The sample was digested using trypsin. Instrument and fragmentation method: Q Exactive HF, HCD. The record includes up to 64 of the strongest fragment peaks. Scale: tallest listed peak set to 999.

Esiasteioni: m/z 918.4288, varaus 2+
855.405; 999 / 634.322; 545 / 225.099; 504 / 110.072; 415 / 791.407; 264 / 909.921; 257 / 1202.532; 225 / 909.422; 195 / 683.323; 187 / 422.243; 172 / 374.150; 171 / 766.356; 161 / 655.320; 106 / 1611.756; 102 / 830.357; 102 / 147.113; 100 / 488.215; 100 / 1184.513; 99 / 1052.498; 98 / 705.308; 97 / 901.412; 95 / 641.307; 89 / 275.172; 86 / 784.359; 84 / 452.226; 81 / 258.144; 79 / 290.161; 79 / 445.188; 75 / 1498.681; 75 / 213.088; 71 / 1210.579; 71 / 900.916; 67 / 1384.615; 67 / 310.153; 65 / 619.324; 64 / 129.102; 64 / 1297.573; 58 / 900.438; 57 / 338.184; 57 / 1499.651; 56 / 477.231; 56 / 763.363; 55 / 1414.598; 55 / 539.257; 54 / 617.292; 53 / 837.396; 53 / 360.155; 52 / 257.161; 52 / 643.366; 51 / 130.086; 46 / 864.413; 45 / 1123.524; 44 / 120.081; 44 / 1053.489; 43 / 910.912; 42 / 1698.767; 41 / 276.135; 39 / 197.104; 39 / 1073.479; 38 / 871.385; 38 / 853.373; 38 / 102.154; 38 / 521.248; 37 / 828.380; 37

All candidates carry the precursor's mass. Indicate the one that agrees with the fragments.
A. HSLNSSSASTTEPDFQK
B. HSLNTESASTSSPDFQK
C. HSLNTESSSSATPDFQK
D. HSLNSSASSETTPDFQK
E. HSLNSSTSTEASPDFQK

Option A.

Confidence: confident
Marked peaks: 110.07 is immonium H | 120.08 is immonium F | 129.10 is y1-H2O+ | 130.09 is y1-NH3+ | 147.11 is y1+ | 197.10 is a2+ | 213.09 is internal-PD | 225.10 is b2+ | 257.16 is y2-H2O+ | 258.14 is y2-NH3+ | 275.17 is y2+ | 276.14 is internal-FQ | 338.18 is b3+ | 360.16 is internal-PDF | 422.24 is y3+ | 452.23 is b4+ | 488.22 is internal-PDFQ | 521.25 is b5-H2O+ | 539.26 is b5+ | 617.29 is y5-NH3+ | 634.32 is y5+ | 763.36 is y6+ | 766.36 is b8-H2O+ | 784.36 is b8+ | 853.37 is b9-H2O+ | 864.41 is y7+ | 871.39 is b9+ | 909.42 is prec-H2O++ | 909.92 is prec-NH3++ | 1052.50 is y9+ | 1073.48 is b11+ | 1123.52 is y10+ | 1184.51 is b12-H2O+ | 1202.53 is b12+ | 1210.58 is y11+ | 1297.57 is y12+ | 1384.62 is y13+ | 1414.60 is b14+ | 1498.68 is y14+ | 1611.76 is y15+ | 1698.77 is y16+